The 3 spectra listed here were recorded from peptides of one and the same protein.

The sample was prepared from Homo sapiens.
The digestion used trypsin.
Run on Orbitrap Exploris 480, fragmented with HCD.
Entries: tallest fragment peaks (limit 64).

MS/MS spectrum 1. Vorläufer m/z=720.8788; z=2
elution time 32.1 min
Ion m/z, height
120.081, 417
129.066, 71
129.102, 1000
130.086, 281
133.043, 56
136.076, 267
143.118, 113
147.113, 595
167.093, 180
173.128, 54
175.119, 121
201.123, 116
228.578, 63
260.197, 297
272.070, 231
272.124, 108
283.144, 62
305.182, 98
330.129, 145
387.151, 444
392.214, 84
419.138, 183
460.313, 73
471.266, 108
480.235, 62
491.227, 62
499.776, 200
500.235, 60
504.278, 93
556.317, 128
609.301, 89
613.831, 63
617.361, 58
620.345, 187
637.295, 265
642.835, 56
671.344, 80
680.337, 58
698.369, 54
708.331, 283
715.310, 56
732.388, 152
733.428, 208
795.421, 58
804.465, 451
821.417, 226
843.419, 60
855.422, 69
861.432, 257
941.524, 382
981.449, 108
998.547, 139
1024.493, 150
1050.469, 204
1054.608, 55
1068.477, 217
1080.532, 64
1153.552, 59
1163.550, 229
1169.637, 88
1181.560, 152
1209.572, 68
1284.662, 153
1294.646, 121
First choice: [+57.0215]-VDDIHAIC[+57.0215]SLLK, 85% or another sequence or form, 15%
Peak annotations: a_1 = 129.102 | y_1-NH3 = 130.086 | immonium C(cam) = 133.043 | y_1 = 147.113 | SL-CO internal = 173.128 | SL internal = 201.123 | y_2 = 260.197 | b_2 = 272.124 | b_3 = 387.151 | y_4 = 460.313 | y_8++ = 471.266 | b_8++ = 491.227 | b_4 = 500.235 | a_5 = 609.301 | y_5 = 620.345 | b_5 = 637.295 | y_11++ = 642.835 | a_6 = 680.337 | b_6 = 708.331 | y_6 = 733.428 | y_7 = 804.465 | b_7 = 821.417 | y_8 = 941.524 | b_8 = 981.449 | b_9-H2O = 1050.469 | y_9 = 1054.608 | b_9 = 1068.477 | b_10-H2O = 1163.550 | y_10 = 1169.637 | b_10 = 1181.560 | y_11 = 1284.662 | b_11 = 1294.646

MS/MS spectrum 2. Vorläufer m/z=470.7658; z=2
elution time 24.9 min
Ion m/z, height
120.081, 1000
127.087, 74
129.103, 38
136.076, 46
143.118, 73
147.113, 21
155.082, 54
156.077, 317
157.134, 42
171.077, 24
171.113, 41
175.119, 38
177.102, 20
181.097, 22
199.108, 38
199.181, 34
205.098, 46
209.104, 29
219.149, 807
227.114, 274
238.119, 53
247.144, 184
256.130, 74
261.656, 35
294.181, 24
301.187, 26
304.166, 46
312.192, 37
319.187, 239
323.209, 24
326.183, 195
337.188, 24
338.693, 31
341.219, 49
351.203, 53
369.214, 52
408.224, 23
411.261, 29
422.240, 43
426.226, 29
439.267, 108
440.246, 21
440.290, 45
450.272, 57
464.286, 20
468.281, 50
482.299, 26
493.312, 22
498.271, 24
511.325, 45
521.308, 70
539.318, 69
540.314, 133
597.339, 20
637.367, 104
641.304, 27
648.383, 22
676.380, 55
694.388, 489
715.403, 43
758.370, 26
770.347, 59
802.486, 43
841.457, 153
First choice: VFGPTIVAH, 99%
Peak annotations: immonium F = 120.081 | GP-CO internal = 127.087 | VA-CO internal = 143.118 | GP internal = 155.082 | y_1 = 156.077 | VA internal = 171.113 | FG-CO internal = 177.102 | PT-H2O internal = 181.097 | PT internal = 199.108 | FG internal = 205.098 | y_2-H2O = 209.104 | a_2 = 219.149 | y_2 = 227.114 | GPT-H2O internal = 238.119 | b_2 = 247.144 | GPT internal = 256.130 | y_5-H2O++ = 261.656 | PTI-H2O internal = 294.181 | b_3 = 304.166 | PTI internal = 312.192 | y_6++ = 319.187 | y_3 = 326.183 | y_7-H2O++ = 338.693 | GPTI internal = 369.214 | PTIV internal = 411.261 | y_4 = 439.267 | PTIVA internal = 482.299 | y_5 = 540.314 | b_6-H2O = 597.339 | y_6 = 637.367 | y_7-H2O = 676.380 | y_7 = 694.388 | y_8 = 841.457

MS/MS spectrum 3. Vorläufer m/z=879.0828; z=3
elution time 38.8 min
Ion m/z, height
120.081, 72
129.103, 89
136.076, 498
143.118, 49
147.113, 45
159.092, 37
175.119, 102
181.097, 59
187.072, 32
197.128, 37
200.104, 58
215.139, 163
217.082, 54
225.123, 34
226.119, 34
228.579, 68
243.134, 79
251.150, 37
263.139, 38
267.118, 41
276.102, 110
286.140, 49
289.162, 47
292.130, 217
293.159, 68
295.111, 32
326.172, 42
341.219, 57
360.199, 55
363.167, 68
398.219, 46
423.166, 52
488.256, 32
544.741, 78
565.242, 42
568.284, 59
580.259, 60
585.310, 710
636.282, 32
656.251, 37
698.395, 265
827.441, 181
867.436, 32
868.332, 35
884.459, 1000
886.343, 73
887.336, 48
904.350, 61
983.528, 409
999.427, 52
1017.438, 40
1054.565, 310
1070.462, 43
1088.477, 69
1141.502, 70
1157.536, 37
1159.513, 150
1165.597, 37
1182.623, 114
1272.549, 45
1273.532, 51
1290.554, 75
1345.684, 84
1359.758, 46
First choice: EITDEDNSIAAMYQAVGELPQANR, 99%
Peak annotations: immonium Y = 136.076 | y_1 = 175.119 | GE internal = 187.072 | QA internal = 200.104 | a_2 = 215.139 | TD internal = 217.082 | b_2-H2O = 225.123 | PQ internal = 226.119 | b_2 = 243.134 | MY-CO internal = 267.118 | VGE internal = 286.140 | y_2 = 289.162 | YQ internal = 292.130 | y_5++ = 293.159 | MY internal = 295.111 | b_3-H2O = 326.172 | y_3 = 360.199 | YQA internal = 363.167 | y_4 = 488.256 | y_5-NH3 = 568.284 | y_5 = 585.310 | y_6 = 698.395 | y_7 = 827.441 | y_8-NH3 = 867.436 | y_8 = 884.459 | b_8-H2O = 886.343 | b_8 = 904.350 | y_9 = 983.528 | b_9-H2O = 999.427 | b_9 = 1017.438 | y_10 = 1054.565 | b_10-H2O = 1070.462 | b_10 = 1088.477 | b_11-H2O = 1141.502 | b_11 = 1159.513 | y_11-NH3 = 1165.597 | y_11 = 1182.623 | b_12-H2O = 1272.549 | b_12-NH3 = 1273.532 | b_12 = 1290.554 | y_12 = 1345.684

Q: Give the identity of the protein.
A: Rac GTPase-activating protein 1 (RACGAP1, Q9H0H5).

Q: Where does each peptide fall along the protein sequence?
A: VDDIHAICSLLK (412-423), EITDEDNSIAAMYQAVGELPQANR (447-470), VFGPTIVAH (499-507).

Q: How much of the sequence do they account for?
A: Covered residues: 45/632 (7%).